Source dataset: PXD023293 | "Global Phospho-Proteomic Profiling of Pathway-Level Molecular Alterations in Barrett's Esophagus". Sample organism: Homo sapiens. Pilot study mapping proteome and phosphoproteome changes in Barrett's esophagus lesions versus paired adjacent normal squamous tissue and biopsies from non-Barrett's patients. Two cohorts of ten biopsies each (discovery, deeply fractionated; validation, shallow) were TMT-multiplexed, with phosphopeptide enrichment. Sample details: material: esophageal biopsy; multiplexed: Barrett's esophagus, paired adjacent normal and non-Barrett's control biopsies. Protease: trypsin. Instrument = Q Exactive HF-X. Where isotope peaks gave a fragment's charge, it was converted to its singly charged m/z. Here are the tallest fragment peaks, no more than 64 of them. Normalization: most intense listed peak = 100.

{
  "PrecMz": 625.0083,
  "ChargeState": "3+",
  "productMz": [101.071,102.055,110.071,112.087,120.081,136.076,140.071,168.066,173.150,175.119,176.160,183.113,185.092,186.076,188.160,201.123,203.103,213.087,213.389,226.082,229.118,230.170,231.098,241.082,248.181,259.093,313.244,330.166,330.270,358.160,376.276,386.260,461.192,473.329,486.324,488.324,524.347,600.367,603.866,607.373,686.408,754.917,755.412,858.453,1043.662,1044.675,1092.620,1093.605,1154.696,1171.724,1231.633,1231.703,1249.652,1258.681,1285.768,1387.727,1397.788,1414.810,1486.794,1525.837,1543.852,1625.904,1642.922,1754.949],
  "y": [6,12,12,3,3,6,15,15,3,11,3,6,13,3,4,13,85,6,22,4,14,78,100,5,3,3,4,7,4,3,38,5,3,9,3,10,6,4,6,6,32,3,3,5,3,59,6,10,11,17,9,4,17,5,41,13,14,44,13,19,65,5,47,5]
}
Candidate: TEVEENQK[+229.1629]YFK[+229.1629] (prob. 99%)
Precursor mass error: -0.2 ppm
Share of listed intensity explained: 68%
Backbone bonds with an ion: 8 of 10
Observed mass: 1872.003 Da
Explained peaks:
mz,ion
231.098,b2
203.103,a2
230.170,tag ion
1543.852,y8
1642.922,y9
1414.810,y7
1285.768,y6
376.276,y1
686.408,y3
1525.837,y8-18
1171.724,y5
229.118,int(EV)
1397.788,y7-17
201.123,int(EV-28)
102.055,immonium E
1154.696,y5-17
330.166,b3
136.076,immonium Y
213.087,b2-18
101.071,immonium Q
1625.904,y9-17
1754.949,y10-17
241.082,int(EE-18)
600.367,int(NQK[+229.1629])
259.093,int(EE)
1043.662,y4
358.160,int(EVE)
120.081,immonium F
486.324,int(QK[+229.1629])